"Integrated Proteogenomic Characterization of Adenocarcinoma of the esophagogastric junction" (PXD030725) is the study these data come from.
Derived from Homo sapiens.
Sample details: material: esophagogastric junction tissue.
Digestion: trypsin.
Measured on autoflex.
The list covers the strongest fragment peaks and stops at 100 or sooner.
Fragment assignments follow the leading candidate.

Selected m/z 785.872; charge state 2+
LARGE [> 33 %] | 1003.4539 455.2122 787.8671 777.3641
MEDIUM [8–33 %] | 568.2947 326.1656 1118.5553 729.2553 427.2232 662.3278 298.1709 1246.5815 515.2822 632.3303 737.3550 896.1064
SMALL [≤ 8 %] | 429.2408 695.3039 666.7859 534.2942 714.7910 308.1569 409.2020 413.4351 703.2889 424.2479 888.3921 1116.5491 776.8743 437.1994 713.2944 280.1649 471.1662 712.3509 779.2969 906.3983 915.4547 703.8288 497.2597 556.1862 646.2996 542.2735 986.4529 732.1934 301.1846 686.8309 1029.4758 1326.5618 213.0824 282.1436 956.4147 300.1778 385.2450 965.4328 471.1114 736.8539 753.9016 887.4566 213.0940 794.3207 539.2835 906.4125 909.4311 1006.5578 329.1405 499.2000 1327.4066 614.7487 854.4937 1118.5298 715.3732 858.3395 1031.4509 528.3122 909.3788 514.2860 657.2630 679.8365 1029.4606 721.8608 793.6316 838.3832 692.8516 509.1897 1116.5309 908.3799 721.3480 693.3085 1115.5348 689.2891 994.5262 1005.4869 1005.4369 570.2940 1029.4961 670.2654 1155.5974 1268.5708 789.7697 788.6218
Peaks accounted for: 662.3278 is y5 | 777.3641 is y6 | 906.3983 is y7 | 1003.4539 is y8 | 1116.5491 is y9 | 679.8365 is y11 2+ | 326.1656 is b3 | 455.2122 is b4 | 568.2947 is b5 | 909.4311 is b8 | 515.2822 is y4-H2O | 888.3921 is y7-H2O | 308.1569 is b3-H2O | 437.1994 is b4-H2O | 703.8288 is b12-H2O 2+ | 298.1709 is a3 | 776.8743 is p-H2O 2+ | 729.2553 is int. PEDEEE
Interpretation: (+26.02)-EGLELPEDEEEKK
Reliability: 0.80
Not ruled out: anything else (0.20)
Observed mass: 1569.729 Da